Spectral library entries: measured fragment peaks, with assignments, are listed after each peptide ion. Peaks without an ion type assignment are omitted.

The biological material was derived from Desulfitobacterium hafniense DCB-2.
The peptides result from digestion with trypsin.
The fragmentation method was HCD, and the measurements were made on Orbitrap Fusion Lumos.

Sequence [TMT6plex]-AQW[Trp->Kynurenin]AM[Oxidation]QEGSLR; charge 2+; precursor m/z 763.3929
158.094 ... 129 <y1-NH3>
175.121 ... 475 <y1>
230.172 ... 999 <intact tag>
271.179 ... 92 <y2-NH3>
273.215 ... 220 <a1>
301.210 ... 311 <b1>
401.275 ... 89 <a2>
429.270 ... 256 <b2>
432.260 ... 305 <y4>
591.350 ... 81 <a3>
619.345 ... 264 <b3>
662.388 ... 85 <a4>
690.382 ... 261 <b4>
731.390 ... 500 <precursor-CH4SO(2+)>
772.399 ... 112 <y7-CH4SO>
773.419 ... 128 <b5-CH4SO>
843.436 ... 127 <y8-CH4SO>
901.478 ... 75 <b6-CH4SO>
1033.511 ... 122 <y9-CH4SO>
1161.570 ... 142 <y10-CH4SO>
Assignment confidence: 90%

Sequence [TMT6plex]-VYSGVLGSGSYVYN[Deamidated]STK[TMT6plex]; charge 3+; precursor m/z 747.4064
136.077 ... 417 <immonium Y>
171.114 ... 51 <int(LG)>
230.172 ... 999 <intact tag>
329.241 ... 73 <b1>
376.279 ... 286 <y1>
477.327 ... 110 <y2>
492.306 ... 63 <b2>
564.360 ... 220 <y3>
636.360 ... 202 <b4>
679.387 ... 187 <y4>
707.434 ... 78 <a5>
735.429 ... 434 <b5>
842.451 ... 186 <y5>
848.513 ... 177 <b6>
905.534 ... 73 <b7>
1118.610 ... 117 <b10-H2O>
1136.620 ... 91 <b10>
Assignment confidence: 99%